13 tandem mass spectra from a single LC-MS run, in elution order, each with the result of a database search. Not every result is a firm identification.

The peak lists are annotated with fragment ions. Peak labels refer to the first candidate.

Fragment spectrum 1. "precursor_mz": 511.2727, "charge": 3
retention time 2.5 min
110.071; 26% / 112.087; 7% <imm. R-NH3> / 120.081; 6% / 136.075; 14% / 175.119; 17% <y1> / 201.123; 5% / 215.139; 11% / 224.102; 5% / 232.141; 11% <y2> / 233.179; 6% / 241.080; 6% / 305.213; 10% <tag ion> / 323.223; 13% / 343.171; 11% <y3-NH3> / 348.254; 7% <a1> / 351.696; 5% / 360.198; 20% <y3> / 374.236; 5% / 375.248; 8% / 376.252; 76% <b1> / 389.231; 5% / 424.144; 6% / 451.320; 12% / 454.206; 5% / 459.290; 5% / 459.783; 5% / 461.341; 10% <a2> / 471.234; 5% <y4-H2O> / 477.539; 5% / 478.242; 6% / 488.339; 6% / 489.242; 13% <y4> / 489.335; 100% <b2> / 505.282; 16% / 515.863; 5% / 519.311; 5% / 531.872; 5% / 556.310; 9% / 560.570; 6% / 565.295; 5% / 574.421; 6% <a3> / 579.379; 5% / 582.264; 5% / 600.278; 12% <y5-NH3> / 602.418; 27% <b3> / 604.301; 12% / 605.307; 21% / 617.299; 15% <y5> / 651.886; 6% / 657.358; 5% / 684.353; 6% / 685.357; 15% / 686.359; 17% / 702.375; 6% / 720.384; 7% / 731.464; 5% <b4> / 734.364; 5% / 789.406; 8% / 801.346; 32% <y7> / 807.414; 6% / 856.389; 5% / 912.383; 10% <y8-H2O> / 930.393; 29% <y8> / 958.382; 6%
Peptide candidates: {"[TMTpro]-AIIES[Dehydrated]DQEQGR": "toss-up, 55%", "[TMTpro]-AIIESD[Dehydrated]QEQGR": "long shot, 35%"}
These differ only in where the modification sits.
Measured neutral mass: 1530.796 Da

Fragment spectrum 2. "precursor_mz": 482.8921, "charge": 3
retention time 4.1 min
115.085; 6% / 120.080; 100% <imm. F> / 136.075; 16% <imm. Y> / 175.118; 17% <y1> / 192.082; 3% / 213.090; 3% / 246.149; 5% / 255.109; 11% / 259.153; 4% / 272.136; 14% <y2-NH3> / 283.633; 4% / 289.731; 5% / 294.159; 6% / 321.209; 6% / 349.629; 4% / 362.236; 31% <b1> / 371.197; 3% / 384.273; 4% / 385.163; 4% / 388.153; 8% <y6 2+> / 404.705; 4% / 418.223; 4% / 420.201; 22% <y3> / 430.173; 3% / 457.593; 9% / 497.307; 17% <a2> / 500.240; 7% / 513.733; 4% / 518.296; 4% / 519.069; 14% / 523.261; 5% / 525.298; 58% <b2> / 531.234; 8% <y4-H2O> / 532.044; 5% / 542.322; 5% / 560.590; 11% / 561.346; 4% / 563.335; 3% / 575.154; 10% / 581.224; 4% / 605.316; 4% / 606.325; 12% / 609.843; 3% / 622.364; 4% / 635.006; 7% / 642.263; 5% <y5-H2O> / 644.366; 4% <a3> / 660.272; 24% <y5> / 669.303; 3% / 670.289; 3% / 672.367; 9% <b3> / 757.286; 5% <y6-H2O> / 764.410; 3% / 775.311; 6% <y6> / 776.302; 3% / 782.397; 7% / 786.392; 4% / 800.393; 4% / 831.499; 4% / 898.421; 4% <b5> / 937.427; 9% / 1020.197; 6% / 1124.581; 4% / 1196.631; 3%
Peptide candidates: {"[TMTpro]-GYFDE[Dehydrated]EMNR": "toss-up, 45%", "[TMTpro]-GYFDEE[Dehydrated]MNR": "toss-up, 40%"}
These differ only in where the modification sits.
Measured neutral mass: 1445.654 Da

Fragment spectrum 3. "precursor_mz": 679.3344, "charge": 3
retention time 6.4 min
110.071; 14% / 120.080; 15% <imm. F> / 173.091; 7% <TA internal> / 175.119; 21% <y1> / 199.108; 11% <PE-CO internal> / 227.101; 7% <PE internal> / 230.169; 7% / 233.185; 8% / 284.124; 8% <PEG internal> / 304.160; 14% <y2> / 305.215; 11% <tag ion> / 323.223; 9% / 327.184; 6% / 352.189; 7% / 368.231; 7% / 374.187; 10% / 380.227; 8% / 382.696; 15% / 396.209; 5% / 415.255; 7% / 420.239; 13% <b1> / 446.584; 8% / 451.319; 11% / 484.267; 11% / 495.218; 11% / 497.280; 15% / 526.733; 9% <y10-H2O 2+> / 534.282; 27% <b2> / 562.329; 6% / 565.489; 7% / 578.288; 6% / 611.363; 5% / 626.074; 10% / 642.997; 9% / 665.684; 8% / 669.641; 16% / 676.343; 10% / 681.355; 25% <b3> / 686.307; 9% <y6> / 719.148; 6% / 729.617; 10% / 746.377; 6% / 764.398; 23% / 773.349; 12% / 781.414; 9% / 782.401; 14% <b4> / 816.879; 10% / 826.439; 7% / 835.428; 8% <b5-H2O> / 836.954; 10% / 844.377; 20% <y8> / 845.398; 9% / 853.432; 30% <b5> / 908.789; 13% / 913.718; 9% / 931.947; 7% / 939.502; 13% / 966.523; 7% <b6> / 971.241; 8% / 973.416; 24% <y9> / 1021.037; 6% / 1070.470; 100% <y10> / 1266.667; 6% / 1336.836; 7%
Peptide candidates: {"[TMTpro]-DNFTAIPEGTN[Ammonia-loss]GVEER": "likely, 70%", "none of these": "long shot, 30%"}
Measured neutral mass: 2034.981 Da

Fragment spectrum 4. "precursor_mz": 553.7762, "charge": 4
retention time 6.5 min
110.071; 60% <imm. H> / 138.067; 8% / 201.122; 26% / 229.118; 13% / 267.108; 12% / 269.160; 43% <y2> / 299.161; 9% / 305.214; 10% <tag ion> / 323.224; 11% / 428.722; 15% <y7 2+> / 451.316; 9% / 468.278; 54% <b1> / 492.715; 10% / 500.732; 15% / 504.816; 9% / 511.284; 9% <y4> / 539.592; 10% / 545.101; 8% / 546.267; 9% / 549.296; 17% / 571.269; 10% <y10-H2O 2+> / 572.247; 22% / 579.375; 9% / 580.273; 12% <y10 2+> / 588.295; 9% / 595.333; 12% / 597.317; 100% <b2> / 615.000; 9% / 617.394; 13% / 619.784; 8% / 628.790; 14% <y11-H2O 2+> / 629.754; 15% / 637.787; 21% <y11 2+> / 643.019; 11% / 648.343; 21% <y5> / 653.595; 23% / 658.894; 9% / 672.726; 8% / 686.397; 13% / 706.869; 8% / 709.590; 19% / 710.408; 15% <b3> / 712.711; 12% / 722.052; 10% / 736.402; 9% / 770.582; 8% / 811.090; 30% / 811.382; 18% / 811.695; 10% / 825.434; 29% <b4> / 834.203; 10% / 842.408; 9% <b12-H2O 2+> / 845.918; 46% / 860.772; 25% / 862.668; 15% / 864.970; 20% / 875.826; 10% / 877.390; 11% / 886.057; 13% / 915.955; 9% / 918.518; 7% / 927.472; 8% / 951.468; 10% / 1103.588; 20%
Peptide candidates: {"[TMTpro]-YEIDLDTSDHAHLEHI": "near certain, 99%"}
Modifications: a TMTpro tag on the N-terminus; Chemical formula: C91[13C]7H147N23[15N]2O33; Precursor error: -0.5 ppm; Explained intensity: 39%; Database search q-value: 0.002; Measured neutral mass: 2211.076 Da; Termini: one end was not made by the enzyme

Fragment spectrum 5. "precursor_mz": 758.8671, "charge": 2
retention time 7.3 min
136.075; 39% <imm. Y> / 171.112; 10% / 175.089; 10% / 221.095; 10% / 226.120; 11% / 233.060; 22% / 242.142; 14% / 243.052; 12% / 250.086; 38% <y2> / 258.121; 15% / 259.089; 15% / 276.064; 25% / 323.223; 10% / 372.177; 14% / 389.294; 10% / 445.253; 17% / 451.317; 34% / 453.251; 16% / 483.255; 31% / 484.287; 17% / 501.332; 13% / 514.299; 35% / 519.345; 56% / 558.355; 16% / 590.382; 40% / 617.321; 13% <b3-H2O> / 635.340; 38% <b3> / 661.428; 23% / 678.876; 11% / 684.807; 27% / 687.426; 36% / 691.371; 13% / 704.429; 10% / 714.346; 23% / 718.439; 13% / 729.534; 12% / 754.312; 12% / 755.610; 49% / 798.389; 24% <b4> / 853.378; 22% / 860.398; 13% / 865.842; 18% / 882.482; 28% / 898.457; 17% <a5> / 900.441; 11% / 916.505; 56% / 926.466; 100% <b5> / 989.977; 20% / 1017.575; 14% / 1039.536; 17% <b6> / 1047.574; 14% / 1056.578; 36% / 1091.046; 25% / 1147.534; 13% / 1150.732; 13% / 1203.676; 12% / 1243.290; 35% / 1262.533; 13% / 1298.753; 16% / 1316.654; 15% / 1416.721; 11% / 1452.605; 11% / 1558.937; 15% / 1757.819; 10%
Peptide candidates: {"[TMTpro]-SNEYQLIDC[Carbamidomethyl]A": "near certain, 98%"}
Modifications: a TMTpro tag on the N-terminus and carbamidomethylation on C9; Chemical formula: C58[13C]7H102N14[15N]2O23S; Precursor error: -0.2 ppm; Explained intensity: 21%; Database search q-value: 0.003; Measured neutral mass: 1515.720 Da; Termini: one end was not made by the enzyme

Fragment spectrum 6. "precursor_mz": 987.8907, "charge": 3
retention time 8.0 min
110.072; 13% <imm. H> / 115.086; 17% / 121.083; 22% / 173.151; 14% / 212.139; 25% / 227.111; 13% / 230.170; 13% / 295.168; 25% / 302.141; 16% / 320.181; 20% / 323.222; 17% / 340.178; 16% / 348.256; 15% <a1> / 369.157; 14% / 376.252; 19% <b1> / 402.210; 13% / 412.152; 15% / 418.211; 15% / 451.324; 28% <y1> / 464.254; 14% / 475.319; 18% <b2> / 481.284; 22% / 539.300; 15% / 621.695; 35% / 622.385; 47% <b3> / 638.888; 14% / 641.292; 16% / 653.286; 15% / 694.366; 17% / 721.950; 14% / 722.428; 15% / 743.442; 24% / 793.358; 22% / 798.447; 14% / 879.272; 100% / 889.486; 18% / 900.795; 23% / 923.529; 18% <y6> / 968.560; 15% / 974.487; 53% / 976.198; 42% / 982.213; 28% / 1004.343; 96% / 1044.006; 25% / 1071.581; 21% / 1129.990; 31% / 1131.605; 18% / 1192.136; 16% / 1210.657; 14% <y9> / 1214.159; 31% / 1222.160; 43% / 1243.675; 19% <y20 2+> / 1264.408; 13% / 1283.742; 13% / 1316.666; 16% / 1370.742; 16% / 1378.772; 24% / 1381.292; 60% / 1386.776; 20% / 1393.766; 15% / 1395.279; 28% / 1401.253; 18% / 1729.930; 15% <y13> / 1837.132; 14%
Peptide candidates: {"[TMTpro]-AVFPSIVGRPRHQ[Deamidated]GVMVGMGQK[TMTpro] with an M+1 precursor": "toss-up, 60%", "none of these": "toss-up, 40%"}
Measured neutral mass: 2960.650 Da (M+1 peak)

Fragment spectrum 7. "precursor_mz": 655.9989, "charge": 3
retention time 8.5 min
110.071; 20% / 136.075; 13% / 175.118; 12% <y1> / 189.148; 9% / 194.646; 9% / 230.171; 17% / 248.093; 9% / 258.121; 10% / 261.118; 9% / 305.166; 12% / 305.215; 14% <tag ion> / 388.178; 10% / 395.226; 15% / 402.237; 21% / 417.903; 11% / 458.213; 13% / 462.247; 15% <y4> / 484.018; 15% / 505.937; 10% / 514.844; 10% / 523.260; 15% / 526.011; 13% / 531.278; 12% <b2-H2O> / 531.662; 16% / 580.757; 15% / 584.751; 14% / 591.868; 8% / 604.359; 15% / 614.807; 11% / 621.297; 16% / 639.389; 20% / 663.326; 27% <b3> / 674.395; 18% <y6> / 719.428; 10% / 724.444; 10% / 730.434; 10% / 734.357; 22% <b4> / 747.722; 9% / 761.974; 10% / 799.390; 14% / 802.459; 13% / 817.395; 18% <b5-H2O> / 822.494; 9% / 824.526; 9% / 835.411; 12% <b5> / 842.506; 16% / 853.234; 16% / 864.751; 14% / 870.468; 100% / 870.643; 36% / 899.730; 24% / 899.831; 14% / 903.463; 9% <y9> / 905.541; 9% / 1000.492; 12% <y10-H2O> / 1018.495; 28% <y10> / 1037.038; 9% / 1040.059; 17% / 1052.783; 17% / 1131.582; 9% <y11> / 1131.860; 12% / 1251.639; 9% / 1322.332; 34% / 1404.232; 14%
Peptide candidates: {"[TMTpro]-DENATLDGGDVLFT[Dehydrated]GR": "very likely, 85%", "none of these": "long shot, 15%"}
Modifications: a TMTpro tag on the N-terminus and dehydration on T14; Chemical formula: C78[13C]7H133N21[15N]2O30; Precursor error: -0.8 ppm; Explained intensity: 21%; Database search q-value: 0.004; Measured neutral mass: 1964.975 Da

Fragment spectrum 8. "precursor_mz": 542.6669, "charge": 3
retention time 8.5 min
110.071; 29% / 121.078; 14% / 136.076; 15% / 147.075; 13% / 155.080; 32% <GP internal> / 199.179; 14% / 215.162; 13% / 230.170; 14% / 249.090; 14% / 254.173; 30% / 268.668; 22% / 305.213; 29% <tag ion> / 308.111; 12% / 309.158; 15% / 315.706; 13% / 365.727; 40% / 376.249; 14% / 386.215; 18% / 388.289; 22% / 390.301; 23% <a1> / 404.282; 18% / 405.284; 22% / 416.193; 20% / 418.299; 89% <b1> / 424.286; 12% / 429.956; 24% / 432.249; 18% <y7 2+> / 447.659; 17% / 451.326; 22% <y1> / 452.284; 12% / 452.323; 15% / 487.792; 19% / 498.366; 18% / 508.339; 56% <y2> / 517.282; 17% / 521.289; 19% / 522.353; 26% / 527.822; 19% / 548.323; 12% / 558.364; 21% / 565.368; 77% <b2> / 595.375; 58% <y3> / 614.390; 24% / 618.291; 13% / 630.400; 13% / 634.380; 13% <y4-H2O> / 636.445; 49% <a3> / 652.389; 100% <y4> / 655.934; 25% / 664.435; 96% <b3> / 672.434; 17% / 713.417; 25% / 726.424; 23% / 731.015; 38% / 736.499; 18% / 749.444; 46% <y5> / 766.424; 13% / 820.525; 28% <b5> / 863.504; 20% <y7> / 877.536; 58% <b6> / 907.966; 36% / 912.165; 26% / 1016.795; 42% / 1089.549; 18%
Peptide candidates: {"[TMTpro]-IFVVGGPGSGK[TMTpro]": "near certain, 99%"}
Modifications: a TMTpro tag on the N-terminus and a TMTpro tag on K11; Chemical formula: C63[13C]14H126N14[15N]4O19; Precursor error: -0.6 ppm; Explained intensity: 47%; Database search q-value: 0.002; Measured neutral mass: 1624.979 Da; Termini: one end was not made by the enzyme

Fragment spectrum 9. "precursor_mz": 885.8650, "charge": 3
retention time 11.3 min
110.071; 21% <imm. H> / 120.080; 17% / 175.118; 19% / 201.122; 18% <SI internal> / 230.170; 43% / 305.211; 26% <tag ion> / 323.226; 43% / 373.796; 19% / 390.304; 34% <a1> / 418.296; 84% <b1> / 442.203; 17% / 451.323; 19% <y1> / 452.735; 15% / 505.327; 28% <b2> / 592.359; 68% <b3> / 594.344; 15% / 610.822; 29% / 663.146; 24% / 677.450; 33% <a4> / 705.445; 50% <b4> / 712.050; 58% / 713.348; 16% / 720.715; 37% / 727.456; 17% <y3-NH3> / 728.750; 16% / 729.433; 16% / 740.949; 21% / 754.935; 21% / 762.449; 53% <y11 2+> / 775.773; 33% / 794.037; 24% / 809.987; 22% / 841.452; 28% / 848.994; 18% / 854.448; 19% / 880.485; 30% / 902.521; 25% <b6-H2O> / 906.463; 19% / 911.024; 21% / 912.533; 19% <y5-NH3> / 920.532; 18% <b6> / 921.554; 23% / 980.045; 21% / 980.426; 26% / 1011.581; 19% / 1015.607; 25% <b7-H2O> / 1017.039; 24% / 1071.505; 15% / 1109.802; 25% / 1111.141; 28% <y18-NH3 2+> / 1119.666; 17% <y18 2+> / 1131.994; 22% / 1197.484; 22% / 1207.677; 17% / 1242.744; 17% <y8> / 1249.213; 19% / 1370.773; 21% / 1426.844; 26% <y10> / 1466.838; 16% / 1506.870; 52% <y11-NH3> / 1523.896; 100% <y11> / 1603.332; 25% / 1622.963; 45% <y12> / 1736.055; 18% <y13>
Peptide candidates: {"[TMTpro]-ISSIQSIVPALEIANAHRK[TMTpro]": "near certain, 99%"}
Modifications: a TMTpro tag on the N-terminus and a TMTpro tag on K19; Chemical formula: C106[13C]14H205N29[15N]4O33; Precursor error: +0.1 ppm; Explained intensity: 47%; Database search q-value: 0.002; Measured neutral mass: 2654.573 Da

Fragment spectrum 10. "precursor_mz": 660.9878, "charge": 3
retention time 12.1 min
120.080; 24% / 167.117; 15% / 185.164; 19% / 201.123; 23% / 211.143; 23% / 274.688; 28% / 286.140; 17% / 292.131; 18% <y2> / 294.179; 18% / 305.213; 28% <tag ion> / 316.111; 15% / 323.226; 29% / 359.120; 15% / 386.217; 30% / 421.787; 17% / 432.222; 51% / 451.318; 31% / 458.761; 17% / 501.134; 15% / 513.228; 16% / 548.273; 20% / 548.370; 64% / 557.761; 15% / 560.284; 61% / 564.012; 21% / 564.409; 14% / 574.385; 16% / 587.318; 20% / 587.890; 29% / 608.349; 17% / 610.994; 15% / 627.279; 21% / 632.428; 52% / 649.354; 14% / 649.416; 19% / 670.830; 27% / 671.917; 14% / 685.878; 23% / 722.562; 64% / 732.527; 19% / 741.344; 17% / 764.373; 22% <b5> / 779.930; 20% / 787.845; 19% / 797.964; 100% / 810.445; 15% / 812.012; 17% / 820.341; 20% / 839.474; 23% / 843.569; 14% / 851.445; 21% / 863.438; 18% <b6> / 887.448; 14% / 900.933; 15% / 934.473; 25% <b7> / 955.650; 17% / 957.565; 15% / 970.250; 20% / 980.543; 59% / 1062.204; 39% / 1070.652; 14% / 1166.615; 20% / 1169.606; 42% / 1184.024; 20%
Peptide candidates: {"[TMTpro]-AEGSDVANAVLDGADC[Carbamidomethyl]I": "likely, 80%", "none of these": "long shot, 20%"}
Measured neutral mass: 1979.942 Da

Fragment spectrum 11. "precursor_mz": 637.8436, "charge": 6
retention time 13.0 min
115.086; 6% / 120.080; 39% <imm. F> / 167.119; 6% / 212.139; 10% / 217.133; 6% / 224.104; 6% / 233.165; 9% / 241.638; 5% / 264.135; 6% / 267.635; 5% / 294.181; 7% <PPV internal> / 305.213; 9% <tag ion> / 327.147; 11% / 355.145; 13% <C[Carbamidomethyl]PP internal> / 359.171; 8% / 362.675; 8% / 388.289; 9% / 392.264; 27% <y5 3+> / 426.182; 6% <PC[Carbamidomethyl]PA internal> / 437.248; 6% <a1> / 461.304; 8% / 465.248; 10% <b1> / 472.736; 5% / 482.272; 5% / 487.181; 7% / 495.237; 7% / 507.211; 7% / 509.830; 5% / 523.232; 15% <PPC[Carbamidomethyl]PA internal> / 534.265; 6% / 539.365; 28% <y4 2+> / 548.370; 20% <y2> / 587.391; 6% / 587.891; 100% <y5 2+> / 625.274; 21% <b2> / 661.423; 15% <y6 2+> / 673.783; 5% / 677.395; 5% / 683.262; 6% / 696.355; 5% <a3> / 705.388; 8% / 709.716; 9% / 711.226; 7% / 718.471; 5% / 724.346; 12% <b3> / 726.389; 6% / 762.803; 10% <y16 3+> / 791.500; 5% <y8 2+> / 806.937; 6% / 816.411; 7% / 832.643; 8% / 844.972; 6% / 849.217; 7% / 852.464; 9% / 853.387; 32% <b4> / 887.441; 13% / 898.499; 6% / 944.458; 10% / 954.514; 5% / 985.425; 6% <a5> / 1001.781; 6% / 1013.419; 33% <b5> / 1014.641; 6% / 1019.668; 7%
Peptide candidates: {"[TMTpro]-C[Carbamidomethyl]C[Carbamidomethyl]VEC[Carbamidomethyl]PPC[Carbamidomethyl]PAPPVAGPSVFLFPPK[TMTpro]PK[TMTpro] with an M+1 precursor": "very likely, 90%"}
Modifications: a TMTpro tag on the N-terminus, carbamidomethylation on C1, carbamidomethylation on C2, carbamidomethylation on C5, carbamidomethylation on C8, a TMTpro tag on K24 and a TMTpro tag on K26; Chemical formula: C156[13C]21H277N35[15N]6O43S4; Explained intensity: 58%; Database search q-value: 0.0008; Measured neutral mass: 3821.018 Da (M+1 peak)

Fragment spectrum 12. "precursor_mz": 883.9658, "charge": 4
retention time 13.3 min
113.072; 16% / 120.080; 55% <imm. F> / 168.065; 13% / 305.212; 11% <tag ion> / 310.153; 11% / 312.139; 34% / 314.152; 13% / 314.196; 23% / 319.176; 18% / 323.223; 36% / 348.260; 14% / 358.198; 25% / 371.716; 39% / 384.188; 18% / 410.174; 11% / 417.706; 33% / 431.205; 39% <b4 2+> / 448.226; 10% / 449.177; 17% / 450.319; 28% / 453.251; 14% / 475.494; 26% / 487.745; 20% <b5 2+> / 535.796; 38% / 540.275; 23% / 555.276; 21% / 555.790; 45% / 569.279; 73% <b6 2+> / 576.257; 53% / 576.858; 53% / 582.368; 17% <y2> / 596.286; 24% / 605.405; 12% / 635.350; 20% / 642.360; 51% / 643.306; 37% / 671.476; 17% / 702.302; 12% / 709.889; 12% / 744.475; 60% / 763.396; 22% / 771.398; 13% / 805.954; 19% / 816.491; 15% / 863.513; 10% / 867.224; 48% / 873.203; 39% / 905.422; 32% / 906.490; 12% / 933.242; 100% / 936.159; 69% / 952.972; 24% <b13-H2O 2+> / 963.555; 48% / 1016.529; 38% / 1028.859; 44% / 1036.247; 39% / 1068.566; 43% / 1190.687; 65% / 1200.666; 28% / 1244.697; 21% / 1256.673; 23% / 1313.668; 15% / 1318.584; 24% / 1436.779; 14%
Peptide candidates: {"[TMTpro]-VHC[Carbamidomethyl]C[Carbamidomethyl]LYFISPFGHGLRPLDVEFMK[TMTpro] with an M+2 precursor": "toss-up, 45%", "none of these": "toss-up, 55%"}
Measured neutral mass: 3531.834 Da (M+2 peak)

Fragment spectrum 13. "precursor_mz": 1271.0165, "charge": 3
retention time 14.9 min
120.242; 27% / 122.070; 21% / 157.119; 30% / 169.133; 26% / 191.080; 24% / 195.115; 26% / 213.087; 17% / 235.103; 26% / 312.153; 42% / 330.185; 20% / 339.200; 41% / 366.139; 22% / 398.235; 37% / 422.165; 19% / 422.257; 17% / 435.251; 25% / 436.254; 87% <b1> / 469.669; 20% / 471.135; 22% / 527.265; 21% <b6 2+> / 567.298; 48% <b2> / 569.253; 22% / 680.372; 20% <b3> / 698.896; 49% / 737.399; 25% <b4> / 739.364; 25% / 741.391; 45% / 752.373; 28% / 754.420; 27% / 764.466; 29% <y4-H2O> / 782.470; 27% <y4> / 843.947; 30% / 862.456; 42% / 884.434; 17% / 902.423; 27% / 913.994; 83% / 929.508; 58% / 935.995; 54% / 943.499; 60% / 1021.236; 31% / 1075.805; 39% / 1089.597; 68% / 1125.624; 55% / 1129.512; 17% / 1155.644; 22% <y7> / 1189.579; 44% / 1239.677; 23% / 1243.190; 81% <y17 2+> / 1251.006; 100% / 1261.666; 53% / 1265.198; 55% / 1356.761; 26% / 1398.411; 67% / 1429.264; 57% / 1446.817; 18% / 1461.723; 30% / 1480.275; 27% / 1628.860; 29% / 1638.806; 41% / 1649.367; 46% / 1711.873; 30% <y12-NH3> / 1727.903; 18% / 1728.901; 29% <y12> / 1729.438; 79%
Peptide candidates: {"[TMTpro]-MMIGRC[Carbamidomethyl]N[Deamidated]RAGK[TMTpro]PVIC[Carbamidomethyl]ATQMLESMIK[TMTpro] with an M+2 precursor": "likely, 65%", "[TMTpro]-MMIGRC[Carbamidomethyl]NRAGK[TMTpro]PVIC[Carbamidomethyl]ATQ[Deamidated]MLESMIK[TMTpro] with an M+2 precursor": "long shot, 5%", "none of these": "long shot, 30%"}
Measured neutral mass: 3810.028 Da (M+2 peak)

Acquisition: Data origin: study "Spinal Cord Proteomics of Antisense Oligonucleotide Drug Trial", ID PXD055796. Organism: Homo sapiens. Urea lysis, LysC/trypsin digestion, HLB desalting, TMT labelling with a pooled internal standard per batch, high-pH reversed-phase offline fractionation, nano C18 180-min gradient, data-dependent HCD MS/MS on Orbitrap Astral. Experimental condition: run type: fraction series; material: spinal cord tissue; extract: high-pH reversed-phase peptide fraction; fraction: 43. The peptides come from proteins digested with trypsin. The spectra come from Orbitrap Astral, and fragmentation was by HCD.